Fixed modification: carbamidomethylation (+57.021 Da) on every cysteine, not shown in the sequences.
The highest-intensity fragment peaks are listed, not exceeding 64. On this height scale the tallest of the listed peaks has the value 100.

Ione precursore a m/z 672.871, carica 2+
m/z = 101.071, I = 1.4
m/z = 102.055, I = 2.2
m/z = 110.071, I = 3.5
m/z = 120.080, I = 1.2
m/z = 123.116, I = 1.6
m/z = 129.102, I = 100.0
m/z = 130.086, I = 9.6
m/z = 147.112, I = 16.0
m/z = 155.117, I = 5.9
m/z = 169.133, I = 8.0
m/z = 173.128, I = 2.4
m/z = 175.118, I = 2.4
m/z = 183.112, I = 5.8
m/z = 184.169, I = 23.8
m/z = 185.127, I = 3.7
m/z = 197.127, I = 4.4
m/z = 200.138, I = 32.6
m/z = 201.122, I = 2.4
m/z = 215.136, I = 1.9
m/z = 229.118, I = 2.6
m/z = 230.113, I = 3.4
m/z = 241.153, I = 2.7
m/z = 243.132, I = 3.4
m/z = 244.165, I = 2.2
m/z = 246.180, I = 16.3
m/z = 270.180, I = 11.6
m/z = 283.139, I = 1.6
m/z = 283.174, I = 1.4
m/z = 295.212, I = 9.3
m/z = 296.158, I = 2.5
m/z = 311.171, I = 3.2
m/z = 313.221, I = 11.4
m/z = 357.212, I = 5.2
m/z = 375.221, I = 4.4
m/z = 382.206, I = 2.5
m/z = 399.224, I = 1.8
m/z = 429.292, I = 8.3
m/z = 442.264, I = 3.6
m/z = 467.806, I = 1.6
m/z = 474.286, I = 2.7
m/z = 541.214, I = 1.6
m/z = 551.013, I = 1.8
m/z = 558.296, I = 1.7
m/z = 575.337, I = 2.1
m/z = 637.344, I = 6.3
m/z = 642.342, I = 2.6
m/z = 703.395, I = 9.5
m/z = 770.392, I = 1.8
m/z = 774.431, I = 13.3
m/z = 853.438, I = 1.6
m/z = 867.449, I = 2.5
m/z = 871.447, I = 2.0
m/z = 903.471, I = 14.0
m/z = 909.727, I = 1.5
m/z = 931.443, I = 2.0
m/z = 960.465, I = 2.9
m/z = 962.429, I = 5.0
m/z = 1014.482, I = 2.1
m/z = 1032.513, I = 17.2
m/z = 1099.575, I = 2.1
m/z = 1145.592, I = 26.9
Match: AKLEEAGATVEVK
Confidence in the match: 99%
Elemental formula: C58H101N15O21 | Intensity explained: 73% | Bond coverage: 11 of 12 | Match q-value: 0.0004 | Neutral mass: 1343.727 Da
Identified fragments:
147.112 → y1
246.180 → y2
375.221 → y3
474.286 → y4
575.337 → y5
703.395 → y7
774.431 → y8
903.471 → y9
1032.513 → y10
1145.592 → y11
637.344 → y12²⁺
200.138 → b2
313.221 → b3
442.264 → b4
642.342 → b6
871.447 → b9
129.102 → y1-H2O
130.086 → y1-NH3
357.212 → y3-H2O
183.112 → b2-NH3
295.212 → b3-H2O
853.438 → b9-H2O
173.128 → int. TV-CO
201.122 → int. TV
215.136 → int. LE-CO
229.118 → int. VE
230.113 → int. GAT
243.132 → int. LE
102.055 → E immonium

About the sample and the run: The sample was digested using trypsin. The experiment used Q Exactive as its mass spectrometer. Where isotope peaks gave a fragment's charge, it was converted to its singly charged m/z.